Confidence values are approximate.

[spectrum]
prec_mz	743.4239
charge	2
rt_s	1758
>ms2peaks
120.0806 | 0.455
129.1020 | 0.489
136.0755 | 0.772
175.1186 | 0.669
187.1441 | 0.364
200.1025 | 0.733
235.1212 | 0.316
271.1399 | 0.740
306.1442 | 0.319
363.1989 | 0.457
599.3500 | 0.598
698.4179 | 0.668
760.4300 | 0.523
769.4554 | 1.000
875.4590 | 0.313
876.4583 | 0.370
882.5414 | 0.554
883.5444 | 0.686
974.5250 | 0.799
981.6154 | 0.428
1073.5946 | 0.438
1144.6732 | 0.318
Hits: {"AQAAYVLAVPVIDR": "99%"}
Modified residues: none | Elemental formula: C68H112N18O19 | Theoretical neutral mass: 1484.8351 Da | Mass error: -1.3 ppm | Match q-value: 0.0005 | Precursor neutral mass: 1484.833 Da | Order not fixed by the main ion series: A1-Q2, P10-D13
Matched peaks:
175.1186 → y1
599.3500 → y5
698.4179 → y6
769.4554 → y7
882.5414 → y8
981.6154 → y9
1144.6732 → y10
200.1025 → b2
271.1399 → b3
306.1442 → internal-AAY
136.0755 → imm(Y)

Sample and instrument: Conditions of this sample: material: biological traces on historical clothing; extract: SDS-PAGE single band, trypsin digest. Digestion was done with trypsin. Spectra were acquired on Orbitrap Astral.